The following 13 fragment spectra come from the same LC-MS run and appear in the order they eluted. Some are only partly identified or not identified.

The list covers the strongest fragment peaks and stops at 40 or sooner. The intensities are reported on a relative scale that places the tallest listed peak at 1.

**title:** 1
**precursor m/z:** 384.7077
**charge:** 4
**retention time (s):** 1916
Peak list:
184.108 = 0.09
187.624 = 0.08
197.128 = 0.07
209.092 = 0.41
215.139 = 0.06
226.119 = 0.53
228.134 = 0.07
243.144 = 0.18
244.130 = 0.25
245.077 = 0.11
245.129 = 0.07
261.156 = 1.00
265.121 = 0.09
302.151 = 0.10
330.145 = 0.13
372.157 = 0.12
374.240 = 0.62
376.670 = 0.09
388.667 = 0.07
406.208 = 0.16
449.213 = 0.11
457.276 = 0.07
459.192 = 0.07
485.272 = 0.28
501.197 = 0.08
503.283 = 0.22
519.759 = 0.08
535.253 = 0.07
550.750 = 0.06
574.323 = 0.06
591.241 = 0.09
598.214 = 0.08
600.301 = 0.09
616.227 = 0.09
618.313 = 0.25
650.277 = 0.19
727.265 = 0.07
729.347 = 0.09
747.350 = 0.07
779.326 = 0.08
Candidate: no peptide assigned
A peptide near this m/z would explain some peaks: NKYEDEINK (3+, m/z 384.86): b2 243.144, y2 261.156, y3 374.240, b3 406.208, y4 503.283, b4 535.253, y5 618.313, b5 650.277, y6 747.350, b6 779.326

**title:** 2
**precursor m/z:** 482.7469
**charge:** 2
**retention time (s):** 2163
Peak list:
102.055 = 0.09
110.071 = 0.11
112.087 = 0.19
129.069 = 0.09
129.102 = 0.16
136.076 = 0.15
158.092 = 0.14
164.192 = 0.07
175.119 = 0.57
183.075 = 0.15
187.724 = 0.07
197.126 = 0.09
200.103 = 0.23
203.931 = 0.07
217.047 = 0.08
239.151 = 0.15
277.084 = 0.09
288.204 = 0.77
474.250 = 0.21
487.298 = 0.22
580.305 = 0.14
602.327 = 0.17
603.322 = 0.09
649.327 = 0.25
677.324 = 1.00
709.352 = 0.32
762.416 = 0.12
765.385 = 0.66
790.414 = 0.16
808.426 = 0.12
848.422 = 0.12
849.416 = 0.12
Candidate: AQYDAVAAR
Assignment confidence: 85%
Runners-up: none found
Assignments:
112.087: imm R-NH3
136.076: imm Y
158.092: y1-NH3
175.119: y1
183.075: b2-NH3
200.103: b2
487.298: y5
602.327: y6
765.385: y7

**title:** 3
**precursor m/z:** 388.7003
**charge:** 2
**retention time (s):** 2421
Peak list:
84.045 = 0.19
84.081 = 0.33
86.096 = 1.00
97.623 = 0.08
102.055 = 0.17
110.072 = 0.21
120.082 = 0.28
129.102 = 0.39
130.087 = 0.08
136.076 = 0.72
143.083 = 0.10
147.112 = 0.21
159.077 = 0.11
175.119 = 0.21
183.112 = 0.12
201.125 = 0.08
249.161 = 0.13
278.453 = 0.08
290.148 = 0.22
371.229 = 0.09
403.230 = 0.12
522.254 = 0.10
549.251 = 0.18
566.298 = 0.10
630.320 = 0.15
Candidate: unassigned

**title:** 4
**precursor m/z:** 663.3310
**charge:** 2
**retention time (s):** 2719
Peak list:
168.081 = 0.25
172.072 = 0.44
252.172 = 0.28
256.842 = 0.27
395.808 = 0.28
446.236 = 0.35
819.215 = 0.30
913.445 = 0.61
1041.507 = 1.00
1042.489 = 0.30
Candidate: GGGLGQGVQGDAGPR
Assignment confidence: 60%
Runners-up: none found
Assignments:
172.072: b3
1041.507: y11

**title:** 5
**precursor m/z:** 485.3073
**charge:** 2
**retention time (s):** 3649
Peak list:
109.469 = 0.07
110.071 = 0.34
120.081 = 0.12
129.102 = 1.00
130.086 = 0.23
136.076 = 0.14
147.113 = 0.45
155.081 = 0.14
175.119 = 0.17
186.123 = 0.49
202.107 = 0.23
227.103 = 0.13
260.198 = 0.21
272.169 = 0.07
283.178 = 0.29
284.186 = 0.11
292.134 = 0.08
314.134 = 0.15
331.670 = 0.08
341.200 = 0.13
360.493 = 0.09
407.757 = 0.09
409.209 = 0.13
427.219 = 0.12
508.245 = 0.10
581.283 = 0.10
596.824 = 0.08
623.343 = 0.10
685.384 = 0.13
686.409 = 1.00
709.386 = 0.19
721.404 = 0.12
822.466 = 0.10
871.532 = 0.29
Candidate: unassigned

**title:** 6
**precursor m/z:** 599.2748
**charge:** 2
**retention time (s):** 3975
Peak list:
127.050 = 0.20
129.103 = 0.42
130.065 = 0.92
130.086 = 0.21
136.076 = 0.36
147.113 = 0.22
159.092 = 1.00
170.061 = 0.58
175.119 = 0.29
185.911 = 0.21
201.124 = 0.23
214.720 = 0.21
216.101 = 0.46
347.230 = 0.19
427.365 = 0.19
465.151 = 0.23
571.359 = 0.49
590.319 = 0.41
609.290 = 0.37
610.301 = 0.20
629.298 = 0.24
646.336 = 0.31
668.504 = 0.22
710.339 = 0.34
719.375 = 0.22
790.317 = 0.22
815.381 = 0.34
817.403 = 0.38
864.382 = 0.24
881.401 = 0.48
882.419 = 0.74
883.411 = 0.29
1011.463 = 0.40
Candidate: WEYENELSK
Assignment confidence: 90%
Runners-up: none found
Assignments:
129.103: y1-H2O
130.086: y1-NH3
136.076: imm Y
147.113: y1
159.092: imm W
347.230: y3
590.319: y5
882.419: y7
1011.463: y8

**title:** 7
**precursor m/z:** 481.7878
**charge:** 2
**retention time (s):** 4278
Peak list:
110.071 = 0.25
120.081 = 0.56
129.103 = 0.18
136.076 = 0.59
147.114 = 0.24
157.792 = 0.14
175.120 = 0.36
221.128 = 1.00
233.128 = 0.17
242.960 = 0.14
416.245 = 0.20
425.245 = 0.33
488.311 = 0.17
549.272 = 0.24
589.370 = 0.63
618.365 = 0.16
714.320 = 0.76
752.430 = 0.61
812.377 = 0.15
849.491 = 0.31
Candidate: IPYTTVLR
Assignment confidence: 95%
Runners-up: none found
Assignments:
136.076: imm Y
175.120: y1
416.245: y7-H2O 2+
425.245: y7 2+
488.311: y4
589.370: y5
752.430: y6
849.491: y7

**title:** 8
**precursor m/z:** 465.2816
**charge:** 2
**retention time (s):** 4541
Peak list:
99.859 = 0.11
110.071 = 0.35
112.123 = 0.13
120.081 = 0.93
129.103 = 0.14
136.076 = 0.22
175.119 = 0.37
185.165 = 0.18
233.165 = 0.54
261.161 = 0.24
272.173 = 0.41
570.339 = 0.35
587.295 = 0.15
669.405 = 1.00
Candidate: LFVGQIPR
Assignment confidence: 70%
Runners-up: LFIGNLPR (10%); FIVLNPAR (5%)
Different peptides fit this precursor.
Assignments for the first candidate:
120.081: imm F
175.119: y1
233.165: a2
261.161: b2
272.173: y2
570.339: y5
669.405: y6

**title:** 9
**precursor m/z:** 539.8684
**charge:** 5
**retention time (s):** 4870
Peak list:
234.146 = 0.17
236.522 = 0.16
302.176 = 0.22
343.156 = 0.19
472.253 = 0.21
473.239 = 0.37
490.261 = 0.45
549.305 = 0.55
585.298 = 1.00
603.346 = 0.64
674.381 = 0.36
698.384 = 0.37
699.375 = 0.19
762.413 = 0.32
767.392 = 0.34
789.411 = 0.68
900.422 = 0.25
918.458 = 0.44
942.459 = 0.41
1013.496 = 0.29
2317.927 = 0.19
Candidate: none found

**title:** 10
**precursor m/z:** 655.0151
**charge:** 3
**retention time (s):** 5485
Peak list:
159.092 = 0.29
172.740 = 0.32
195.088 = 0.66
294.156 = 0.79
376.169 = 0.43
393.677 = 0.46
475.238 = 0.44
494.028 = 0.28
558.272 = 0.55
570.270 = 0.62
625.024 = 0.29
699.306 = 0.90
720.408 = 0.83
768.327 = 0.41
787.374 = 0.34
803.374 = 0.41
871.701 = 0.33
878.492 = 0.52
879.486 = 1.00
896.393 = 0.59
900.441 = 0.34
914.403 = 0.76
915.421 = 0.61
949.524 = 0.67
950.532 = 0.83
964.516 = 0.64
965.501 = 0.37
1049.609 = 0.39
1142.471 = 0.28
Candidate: none found
A peptide near this m/z would explain some peaks: GHVFEESQVAGTPMFVVK (3+, m/z 654.66): b2 195.088, b3 294.156, b5 570.270, b6 699.306, y6 720.408, b8 914.403, y9 949.524

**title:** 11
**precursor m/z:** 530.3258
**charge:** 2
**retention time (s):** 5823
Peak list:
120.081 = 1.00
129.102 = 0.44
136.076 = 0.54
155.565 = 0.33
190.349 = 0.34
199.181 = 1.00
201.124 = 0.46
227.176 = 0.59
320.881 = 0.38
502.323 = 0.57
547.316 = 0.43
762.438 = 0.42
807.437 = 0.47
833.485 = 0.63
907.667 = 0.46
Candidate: ILAPYLEIK
Assignment confidence: 85%
Runners-up: none found
Assignments:
129.102: y1-H2O
136.076: imm Y
199.181: a2
227.176: b2
502.323: y4
762.438: y6
833.485: y7

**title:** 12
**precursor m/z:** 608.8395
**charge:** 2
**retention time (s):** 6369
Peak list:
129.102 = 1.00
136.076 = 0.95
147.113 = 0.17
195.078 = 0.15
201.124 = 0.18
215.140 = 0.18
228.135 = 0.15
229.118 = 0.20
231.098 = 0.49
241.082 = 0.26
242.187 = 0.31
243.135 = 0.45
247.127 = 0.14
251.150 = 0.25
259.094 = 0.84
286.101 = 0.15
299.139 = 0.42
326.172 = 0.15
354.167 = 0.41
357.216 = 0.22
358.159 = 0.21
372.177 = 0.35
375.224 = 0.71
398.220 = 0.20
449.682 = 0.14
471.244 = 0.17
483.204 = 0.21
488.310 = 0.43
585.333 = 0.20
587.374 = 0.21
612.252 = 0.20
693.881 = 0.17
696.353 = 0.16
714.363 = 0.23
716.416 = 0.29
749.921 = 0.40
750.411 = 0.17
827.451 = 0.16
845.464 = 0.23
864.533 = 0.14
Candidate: no peptide assigned
A peptide near this m/z would explain some peaks: EELEEVIKDI (2+, m/z 608.82): y2 247.127, b2 259.094, b3 372.177, y3 375.224, y4 488.310, y5 587.374, y6 716.416, y7 845.464

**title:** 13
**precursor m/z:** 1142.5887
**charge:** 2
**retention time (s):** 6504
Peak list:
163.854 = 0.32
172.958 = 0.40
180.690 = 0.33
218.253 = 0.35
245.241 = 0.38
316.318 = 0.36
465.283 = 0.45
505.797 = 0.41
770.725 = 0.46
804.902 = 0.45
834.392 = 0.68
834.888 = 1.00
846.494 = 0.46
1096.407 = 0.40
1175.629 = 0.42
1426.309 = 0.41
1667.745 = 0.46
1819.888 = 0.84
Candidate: not identified

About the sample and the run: The sample under study is from Mus musculus. The protease here was trypsin. Run on Orbitrap Exploris 480, fragmented with HCD.